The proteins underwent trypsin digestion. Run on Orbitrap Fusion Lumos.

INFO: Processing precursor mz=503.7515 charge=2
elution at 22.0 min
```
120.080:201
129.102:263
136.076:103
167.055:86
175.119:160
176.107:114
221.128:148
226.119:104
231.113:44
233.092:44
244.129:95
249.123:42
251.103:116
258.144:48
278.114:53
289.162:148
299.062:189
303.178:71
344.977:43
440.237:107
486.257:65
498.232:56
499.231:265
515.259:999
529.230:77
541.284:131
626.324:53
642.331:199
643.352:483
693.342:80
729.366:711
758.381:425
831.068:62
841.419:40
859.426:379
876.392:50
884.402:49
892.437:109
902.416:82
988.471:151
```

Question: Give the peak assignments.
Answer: y4 at 515.259, y5 at 643.352, y6 at 758.381, y7 at 859.426, Imm-F at 120.080, y1 at 175.119, a2 at 221.128, y2 at 289.162, int(DK) at 244.129, y4-NH3 at 498.232, y5-NH3 at 626.324, b2-H2O at 231.113, b2 at 249.123, y7-H2O at 841.419

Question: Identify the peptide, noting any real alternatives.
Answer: FTDKPENR 0.99
Apparently also in the isolation window: NYSTTHGAR, charge 2, m/z 503.74; its peaks: b2 at 278.114, y3 at 303.178, y4 at 440.237, y5 at 541.284, y6 at 642.331, y7 at 729.366